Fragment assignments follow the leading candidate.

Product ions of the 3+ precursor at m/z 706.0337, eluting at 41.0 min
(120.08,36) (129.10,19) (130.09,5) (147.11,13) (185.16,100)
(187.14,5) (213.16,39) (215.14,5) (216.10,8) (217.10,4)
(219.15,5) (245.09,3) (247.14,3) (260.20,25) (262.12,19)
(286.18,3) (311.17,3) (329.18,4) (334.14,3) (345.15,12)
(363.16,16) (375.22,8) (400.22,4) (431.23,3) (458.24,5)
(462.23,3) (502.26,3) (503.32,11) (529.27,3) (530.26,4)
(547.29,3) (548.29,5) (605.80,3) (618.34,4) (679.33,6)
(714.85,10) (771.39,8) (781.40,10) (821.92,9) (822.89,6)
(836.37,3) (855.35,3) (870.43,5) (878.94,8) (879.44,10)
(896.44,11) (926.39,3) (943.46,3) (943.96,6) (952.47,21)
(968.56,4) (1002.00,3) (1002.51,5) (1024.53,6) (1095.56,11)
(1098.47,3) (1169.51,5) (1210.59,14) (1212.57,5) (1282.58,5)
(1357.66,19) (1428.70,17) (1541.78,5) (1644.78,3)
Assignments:
m/z 147.11: y1+ +K
m/z 260.20: y2+ +L
m/z 375.22: y3+ +D
m/z 503.32: y4+ +K
m/z 618.34: y5+ +D
m/z 781.40: y6+ +Y
m/z 896.44: y7+ +D
m/z 1024.53: y8+ +K
m/z 1095.56: y9+ +A
m/z 548.29: y9++
m/z 1210.59: y10+ +D
m/z 605.80: y10++
m/z 1357.66: y11+ +F
m/z 679.33: y11++
m/z 1428.70: y12+ +A
m/z 714.85: y12++
m/z 1541.78: y13+ +L
m/z 771.39: y13++
m/z 821.92: y14++ +T
m/z 878.94: y15++ +N
m/z 952.47: y16++ +F
m/z 1002.00: y17++ +V
m/z 213.16: b2+ +IV
m/z 129.10: y1-H2O+
m/z 130.09: y1-NH3+
m/z 870.43: y15-NH3++
m/z 943.46: y16-H2O++
m/z 943.96: y16-NH3++
m/z 185.16: a2+
m/z 187.14: int TL-CO
m/z 215.14: int TL
m/z 216.10: int NT
m/z 219.15: int VF-CO
m/z 247.14: int VF
m/z 262.12: int FN
m/z 286.18: int TLA
m/z 311.17: int NTL-H2O
m/z 329.18: int NTL
m/z 334.14: int AFD
m/z 345.15: int FNT-H2O
m/z 363.16: int FNT
m/z 400.22: int NTLA
m/z 462.23: int VFNT
m/z 120.08: imm F
m/z 879.44: y15++ 13C
m/z 1002.51: y17++ 13C
Rank 1: IVFNTLAFDAKDYDKDLK
Confidence: 99%
Calculated monoisotopic mass: 2115.0888 Da; Precursor mass error: -4.5 ppm; Intensity explained: 89%; Backbone bonds with an ion: 17 of 17; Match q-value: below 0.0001; Order not shown by the fragments: none

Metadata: For digestion, trypsin was used. These are HCD spectra acquired on Orbitrap Exploris 480.